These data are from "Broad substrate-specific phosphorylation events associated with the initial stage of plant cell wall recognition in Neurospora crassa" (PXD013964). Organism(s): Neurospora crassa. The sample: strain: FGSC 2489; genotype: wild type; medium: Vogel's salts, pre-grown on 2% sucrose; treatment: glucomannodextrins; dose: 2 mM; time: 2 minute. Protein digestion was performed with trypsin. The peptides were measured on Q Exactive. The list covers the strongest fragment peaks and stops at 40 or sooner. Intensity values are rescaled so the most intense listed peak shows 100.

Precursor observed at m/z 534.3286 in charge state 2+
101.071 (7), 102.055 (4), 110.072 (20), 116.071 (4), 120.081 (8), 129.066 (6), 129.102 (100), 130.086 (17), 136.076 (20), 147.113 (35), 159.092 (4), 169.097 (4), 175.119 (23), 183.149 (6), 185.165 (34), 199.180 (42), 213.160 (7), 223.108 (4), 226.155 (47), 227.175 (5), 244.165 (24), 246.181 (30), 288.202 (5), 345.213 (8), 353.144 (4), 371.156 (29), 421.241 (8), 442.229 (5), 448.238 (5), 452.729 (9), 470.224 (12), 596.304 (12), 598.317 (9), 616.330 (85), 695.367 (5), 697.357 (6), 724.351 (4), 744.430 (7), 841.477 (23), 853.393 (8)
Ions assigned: {"y1-H2O": 129.102, "y6": 616.330, "a2": 199.180, "y1": 147.113, "y2": 246.181, "internal-PASD": 371.156, "y8": 841.477, "y1-NH3": 130.086, "internal-PKPASD": 596.304, "internal-PASDV": 470.224, "y6-H2O": 598.317, "y8++": 421.241, "y7": 744.430, "y4": 448.238, "b2": 227.175}
Match: LLPKPASDVK
Confidence: confident
PTMs: none; Error: +3.7 ppm; Taxon: Neurospora crassa; Order not fixed by the main ion series: P5-A6, S7-D8